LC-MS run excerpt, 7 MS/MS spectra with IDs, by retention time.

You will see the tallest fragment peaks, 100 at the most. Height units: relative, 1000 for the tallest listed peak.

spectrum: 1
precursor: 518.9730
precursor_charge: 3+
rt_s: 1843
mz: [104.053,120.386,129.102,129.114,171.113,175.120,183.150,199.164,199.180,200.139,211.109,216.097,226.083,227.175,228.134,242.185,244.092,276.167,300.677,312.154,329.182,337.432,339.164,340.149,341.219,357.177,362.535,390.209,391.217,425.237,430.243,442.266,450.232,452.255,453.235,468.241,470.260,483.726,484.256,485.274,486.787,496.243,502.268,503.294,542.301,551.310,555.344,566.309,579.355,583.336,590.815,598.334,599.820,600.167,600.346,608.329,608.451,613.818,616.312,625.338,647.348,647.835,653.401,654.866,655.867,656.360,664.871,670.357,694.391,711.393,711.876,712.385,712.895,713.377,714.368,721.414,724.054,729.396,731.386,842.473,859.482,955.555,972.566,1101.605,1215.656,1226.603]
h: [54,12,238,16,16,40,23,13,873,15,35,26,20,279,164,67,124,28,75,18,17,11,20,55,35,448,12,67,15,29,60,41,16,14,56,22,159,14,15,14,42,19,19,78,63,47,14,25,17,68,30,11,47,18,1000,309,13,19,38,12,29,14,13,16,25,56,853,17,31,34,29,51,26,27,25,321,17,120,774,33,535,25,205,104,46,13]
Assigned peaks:
- immonium M, 104.053
- immonium R, 129.114
- y1, 175.120
- a2, 199.180
- int(LN-CO), 200.139
- int(NT), 216.097
- int(NE-H2O), 226.083
- b2, 227.175
- int(LN), 228.134
- int(LK), 242.185
- int(NE), 244.092
- y2, 276.167
- y5++, 300.677
- int(LNT), 329.182
- int(LNE-H2O), 339.164
- int(ILN), 341.219
- int(LNE), 357.177
- y3, 390.209
- y7++, 430.243
- int(ILNE), 470.260
- int(NELK), 485.274
- y8++, 486.787
- int(ELKM), 502.268
- y4, 503.294
- y9-H2O++, 542.301
- y9++, 551.310
- y10-NH3++, 599.820
- y5, 600.346
- y10++, 608.329
- y11-H2O++, 655.867
- y11-NH3++, 656.360
- y11++, 664.871
- y12-NH3++, 712.895
- y6-H2O, 713.377
- y12++, 721.414
- y6, 731.386
- y7, 859.482
- y8, 972.566
- y9, 1101.605
- y10, 1215.656
First choice: IILNELKMPLNTR
Assignment confidence: 99%

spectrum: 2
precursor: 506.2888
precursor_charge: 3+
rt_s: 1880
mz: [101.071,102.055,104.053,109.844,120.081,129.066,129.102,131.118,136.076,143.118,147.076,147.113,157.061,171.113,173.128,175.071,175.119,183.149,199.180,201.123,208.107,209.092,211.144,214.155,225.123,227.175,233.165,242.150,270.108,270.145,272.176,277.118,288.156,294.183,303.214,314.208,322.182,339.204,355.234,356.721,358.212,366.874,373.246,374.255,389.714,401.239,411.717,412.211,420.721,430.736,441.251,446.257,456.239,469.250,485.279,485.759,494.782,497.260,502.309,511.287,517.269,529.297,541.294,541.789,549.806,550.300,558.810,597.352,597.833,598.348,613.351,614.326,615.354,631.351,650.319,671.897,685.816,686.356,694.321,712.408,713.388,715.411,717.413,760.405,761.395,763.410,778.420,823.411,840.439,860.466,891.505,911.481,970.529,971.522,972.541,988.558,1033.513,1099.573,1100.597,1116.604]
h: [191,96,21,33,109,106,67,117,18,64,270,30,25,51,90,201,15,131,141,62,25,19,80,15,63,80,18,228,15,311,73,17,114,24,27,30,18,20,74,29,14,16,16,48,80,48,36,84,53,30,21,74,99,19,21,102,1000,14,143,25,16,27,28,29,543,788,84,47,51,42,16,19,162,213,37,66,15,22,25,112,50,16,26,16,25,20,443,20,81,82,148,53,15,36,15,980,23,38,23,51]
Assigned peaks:
- immonium Q, 101.071
- immonium E, 102.055
- immonium F, 120.081
- y1-H2O, 129.102
- a2, 147.076
- y1, 147.113
- b2-H2O, 157.061
- int(SL-CO), 173.128
- b2, 175.071
- int(PL-CO), 183.149
- int(LL-CO), 199.180
- int(SL), 201.123
- int(PL), 211.144
- int(LQ-CO), 214.155
- int(LL), 227.175
- int(LQ), 242.150
- b3-H2O, 270.145
- int(FE), 277.118
- b3, 288.156
- y2, 303.214
- int(SLL), 314.208
- int(LQP), 339.204
- int(LLQ), 355.234
- int(PLF), 358.212
- a4, 373.246
- y3, 374.255
- y6++, 389.714
- b4, 401.239
- y7++, 446.257
- y4-NH3, 485.279
- y8++, 494.782
- y4, 502.309
- b5-H2O, 511.287
- b5, 529.297
- y9-H2O++, 549.806
- y9-NH3++, 550.300
- y9++, 558.810
- y5-NH3, 614.326
- y10++, 615.354
- y5, 631.351
- y11++, 671.897
- y12++, 715.411
- y6-H2O, 760.405
- y6-NH3, 761.395
- y6, 778.420
- y7, 891.505
- y8-NH3, 971.522
- y8, 988.558
First choice: SSLLQPLFEQARK
Assignment confidence: 99%

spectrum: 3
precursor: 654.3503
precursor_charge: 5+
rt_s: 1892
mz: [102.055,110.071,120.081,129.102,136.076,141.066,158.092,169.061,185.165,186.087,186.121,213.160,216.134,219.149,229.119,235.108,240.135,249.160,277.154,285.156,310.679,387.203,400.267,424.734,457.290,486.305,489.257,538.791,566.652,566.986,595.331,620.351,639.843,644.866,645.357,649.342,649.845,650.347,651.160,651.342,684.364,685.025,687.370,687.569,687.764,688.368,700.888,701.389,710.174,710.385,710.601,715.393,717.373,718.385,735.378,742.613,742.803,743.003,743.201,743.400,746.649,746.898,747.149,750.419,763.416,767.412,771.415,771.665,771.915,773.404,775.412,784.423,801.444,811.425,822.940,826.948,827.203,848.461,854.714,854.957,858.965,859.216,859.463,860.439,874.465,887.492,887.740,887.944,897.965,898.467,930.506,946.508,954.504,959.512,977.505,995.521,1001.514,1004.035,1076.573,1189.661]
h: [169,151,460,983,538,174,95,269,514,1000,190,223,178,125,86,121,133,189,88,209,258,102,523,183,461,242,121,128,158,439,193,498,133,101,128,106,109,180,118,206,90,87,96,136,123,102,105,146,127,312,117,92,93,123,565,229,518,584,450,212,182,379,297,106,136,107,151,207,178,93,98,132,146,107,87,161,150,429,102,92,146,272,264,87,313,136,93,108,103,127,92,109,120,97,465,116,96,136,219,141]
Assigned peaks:
- immonium E, 102.055
- immonium F, 120.081
- y1-H2O, 129.102
- immonium Y, 136.076
- a2, 158.092
- b2-NH3, 169.061
- b2, 186.087
- b3, 285.156
- y5++, 310.679
- y7++, 424.734
- y4, 457.290
- y8++, 489.257
- y9++, 538.791
- y10++, 595.331
- y5, 620.351
- y11++, 644.866
- y6-H2O, 717.373
- y6, 735.378
- y7, 848.461
- y22+++, 874.465
- y16-NH3++, 930.506
- y8, 977.505
- y9, 1076.573
- y10, 1189.661
First choice: ANVFSKPDFQKEAQKNFVLVELDYPRGK
Assignment confidence: 90%

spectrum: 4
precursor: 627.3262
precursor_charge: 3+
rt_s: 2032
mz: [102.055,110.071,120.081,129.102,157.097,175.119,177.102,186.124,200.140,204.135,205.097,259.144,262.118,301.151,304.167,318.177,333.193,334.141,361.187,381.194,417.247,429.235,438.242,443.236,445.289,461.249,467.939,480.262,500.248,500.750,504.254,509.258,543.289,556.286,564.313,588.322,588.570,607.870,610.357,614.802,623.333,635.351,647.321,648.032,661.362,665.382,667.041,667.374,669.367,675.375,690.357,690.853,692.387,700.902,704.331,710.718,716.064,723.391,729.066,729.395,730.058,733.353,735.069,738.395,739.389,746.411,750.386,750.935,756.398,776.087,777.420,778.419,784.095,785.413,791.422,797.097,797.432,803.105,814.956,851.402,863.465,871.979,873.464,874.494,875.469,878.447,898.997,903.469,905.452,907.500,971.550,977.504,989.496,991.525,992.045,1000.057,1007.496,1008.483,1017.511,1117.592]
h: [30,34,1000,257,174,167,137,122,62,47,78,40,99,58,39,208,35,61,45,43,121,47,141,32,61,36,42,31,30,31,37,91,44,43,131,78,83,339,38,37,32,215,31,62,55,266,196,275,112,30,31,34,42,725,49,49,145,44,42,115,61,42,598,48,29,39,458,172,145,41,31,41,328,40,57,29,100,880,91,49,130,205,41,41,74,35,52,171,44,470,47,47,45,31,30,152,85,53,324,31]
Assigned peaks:
- immonium F, 120.081
- y1-H2O, 129.102
- y2-H2O, 186.124
- y2, 204.135
- y3-NH3, 301.151
- y3, 318.177
- int(DAF), 334.141
- int(FVN), 361.187
- y4, 417.247
- b4-NH3, 438.242
- b8-H2O++, 443.236
- b9-NH3++, 500.750
- b9++, 509.258
- y5, 564.313
- b11-NH3++, 614.802
- y6, 635.351
- b6, 669.367
- y7-NH3, 733.353
- b7-H2O, 738.395
- b7, 756.398
- y8, 863.465
- a8, 875.469
- b8, 903.469
- y9, 977.504
- b9, 1017.511
First choice: LGQRVDSFNIDAFVNGK
Assignment confidence: 99%

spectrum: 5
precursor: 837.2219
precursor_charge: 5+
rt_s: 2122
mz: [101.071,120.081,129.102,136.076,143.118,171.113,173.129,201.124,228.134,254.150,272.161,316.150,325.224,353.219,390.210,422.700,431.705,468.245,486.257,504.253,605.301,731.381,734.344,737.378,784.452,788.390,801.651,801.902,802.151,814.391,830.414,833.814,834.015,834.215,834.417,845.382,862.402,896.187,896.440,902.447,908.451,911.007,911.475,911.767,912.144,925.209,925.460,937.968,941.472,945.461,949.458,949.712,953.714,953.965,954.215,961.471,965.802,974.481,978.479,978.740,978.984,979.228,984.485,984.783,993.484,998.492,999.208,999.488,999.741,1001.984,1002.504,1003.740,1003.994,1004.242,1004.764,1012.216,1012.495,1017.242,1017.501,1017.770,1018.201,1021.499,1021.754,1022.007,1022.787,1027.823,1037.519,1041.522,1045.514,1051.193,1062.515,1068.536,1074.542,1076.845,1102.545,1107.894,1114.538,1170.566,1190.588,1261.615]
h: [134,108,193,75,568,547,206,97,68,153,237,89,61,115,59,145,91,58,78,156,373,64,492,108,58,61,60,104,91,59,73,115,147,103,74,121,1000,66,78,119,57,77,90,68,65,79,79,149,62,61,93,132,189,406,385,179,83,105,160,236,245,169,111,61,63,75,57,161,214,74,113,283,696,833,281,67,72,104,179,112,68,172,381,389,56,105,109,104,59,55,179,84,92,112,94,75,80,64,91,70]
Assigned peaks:
- immonium Q, 101.071
- immonium F, 120.081
- immonium Y, 136.076
- a2, 143.118
- b2, 171.113
- b3-H2O, 254.150
- b3, 272.161
- int(TVD), 316.150
- b4-H2O, 353.219
- y3, 390.210
- y7-H2O++, 422.700
- y7++, 431.705
- b5-H2O, 468.245
- b5, 486.257
- y4, 504.253
- y5, 605.301
- y6, 734.344
- y14++, 788.390
- y22+++, 814.391
- precursor-NH3^5, 833.814
- precursor-NH3^5 iso1, 834.015
- precursor-NH3^5 iso2, 834.215
- precursor-NH3^5 iso3, 834.417
- y7-NH3, 845.382
- y7, 862.402
- y16++, 902.447
- y17++, 937.968
- y8, 961.471
- y25+++, 965.802
- y18-NH3++, 993.484
- y27+++, 1027.823
- y19++, 1037.519
- y9, 1062.515
- b29+++, 1074.542
- y28+++, 1076.845
- y29+++, 1114.538
- y21++, 1170.566
- y10, 1190.588
- y11, 1261.615
First choice: VATVDVQKLFADYYKTHEAQAEVDKAAQTVQETNNTR
Assignment confidence: 99%

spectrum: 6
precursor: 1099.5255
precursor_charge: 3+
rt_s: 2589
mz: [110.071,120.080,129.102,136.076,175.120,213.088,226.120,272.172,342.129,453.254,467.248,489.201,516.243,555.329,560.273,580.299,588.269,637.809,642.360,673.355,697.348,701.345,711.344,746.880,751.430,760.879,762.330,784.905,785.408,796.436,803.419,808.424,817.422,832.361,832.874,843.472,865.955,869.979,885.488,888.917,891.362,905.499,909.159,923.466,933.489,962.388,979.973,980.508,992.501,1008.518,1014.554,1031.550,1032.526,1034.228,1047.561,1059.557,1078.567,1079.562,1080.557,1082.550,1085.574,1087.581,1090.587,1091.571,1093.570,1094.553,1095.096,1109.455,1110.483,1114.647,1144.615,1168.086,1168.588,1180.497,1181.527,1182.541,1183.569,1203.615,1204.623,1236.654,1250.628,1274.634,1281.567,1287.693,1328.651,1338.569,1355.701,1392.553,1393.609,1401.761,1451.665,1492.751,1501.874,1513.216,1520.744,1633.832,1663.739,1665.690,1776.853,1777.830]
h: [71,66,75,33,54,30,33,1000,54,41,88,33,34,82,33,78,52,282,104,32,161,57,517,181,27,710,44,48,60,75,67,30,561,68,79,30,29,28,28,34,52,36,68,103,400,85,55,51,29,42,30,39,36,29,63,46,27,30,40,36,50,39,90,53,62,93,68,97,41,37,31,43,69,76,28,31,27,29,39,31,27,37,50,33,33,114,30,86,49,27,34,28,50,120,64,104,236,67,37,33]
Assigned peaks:
- immonium H, 110.071
- immonium F, 120.080
- y1, 175.120
- int(PD), 213.088
- y2, 272.172
- int(PED), 342.129
- b9++, 467.248
- int(PEDF), 489.201
- y4, 516.243
- b5, 555.329
- b11++, 580.299
- int(PEDFV), 588.269
- b12++, 637.809
- b6, 642.360
- b13++, 711.344
- b14++, 760.879
- b8, 796.436
- b15-H2O++, 808.424
- b15++, 817.422
- y15++, 832.361
- b16++, 865.955
- y16++, 888.917
- y7, 891.362
- a9, 905.499
- b17++, 923.466
- b9, 933.489
- y8, 962.388
- b19++, 1008.518
- b21++, 1094.553
- y9, 1109.455
- b22++, 1168.086
- b22++ iso1, 1168.588
- y10, 1180.497
- y21++, 1182.541
- b23++, 1203.615
- b12, 1274.634
- y12, 1338.569
- y13, 1451.665
- a14, 1492.751
- b28++, 1513.216
- b14, 1520.744
- b15, 1633.832
- y15, 1663.739
First choice: GREVISPGHPEDFVLPDLGTAFAEMDEDPR
Assignment confidence: 99%

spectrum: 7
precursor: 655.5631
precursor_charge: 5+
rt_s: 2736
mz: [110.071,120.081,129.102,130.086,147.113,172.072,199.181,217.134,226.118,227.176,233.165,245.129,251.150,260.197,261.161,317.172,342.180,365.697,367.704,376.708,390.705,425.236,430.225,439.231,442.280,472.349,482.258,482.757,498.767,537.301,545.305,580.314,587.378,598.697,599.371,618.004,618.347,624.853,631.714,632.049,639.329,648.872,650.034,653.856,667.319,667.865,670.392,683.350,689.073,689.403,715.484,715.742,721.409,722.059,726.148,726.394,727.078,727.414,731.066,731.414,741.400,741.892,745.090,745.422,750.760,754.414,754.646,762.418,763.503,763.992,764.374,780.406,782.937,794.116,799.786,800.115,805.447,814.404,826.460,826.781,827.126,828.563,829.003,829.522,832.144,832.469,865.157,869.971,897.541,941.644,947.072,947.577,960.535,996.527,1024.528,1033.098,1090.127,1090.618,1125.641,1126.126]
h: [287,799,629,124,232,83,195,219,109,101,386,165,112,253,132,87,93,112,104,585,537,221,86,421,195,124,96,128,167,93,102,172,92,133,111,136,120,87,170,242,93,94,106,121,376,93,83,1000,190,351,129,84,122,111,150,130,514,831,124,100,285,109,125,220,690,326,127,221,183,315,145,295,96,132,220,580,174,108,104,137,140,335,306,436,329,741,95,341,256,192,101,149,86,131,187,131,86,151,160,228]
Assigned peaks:
- immonium H, 110.071
- immonium F, 120.081
- y1-H2O, 129.102
- y1-NH3, 130.086
- y1, 147.113
- int(NG), 172.072
- int(LL-CO), 199.181
- int(PF-CO), 217.134
- int(LL), 227.176
- a2, 233.165
- int(PF), 245.129
- int(LH), 251.150
- y2, 260.197
- b2, 261.161
- b6++, 342.180
- b7++, 390.705
- b8-H2O++, 430.225
- b8++, 439.231
- y4, 472.349
- y5, 587.378
- y16+++, 598.697
- y17+++, 631.714
- y17+++ iso1, 632.049
- b6, 683.350
- y19+++, 689.073
- y19+++ iso1, 689.403
- y6, 715.484
- y20+++, 727.078
- y20+++ iso1, 727.414
- y21+++, 750.760
- b7, 780.406
- y22+++, 799.786
- y22+++ iso1, 800.115
- y7, 828.563
- y15++, 829.003
- y23+++, 832.144
- y16++, 897.541
- y8, 941.644
- y17++, 947.072
- y17++ iso1, 947.577
- a9, 996.527
- b9, 1024.528
- y19++, 1033.098
- y20++, 1090.127
- y21++, 1125.641
First choice: FLLHDGPPFANGDVHMGTALNKILKDLVLK
Assignment confidence: 99%

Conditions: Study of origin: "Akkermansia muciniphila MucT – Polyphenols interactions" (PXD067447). Taxon: Akkermansia muciniphila ATCC BAA-835. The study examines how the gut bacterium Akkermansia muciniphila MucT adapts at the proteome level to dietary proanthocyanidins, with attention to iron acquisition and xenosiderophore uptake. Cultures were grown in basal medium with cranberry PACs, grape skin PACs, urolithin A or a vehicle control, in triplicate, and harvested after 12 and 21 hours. Sample conditions: strain: MucT (ATCC BAA-835); material: cells; medium: basal medium; treatment: vehicle control; time: 21 h. Cleaved with trypsin. Instrument: Orbitrap Exploris 480; fragmentation: HCD.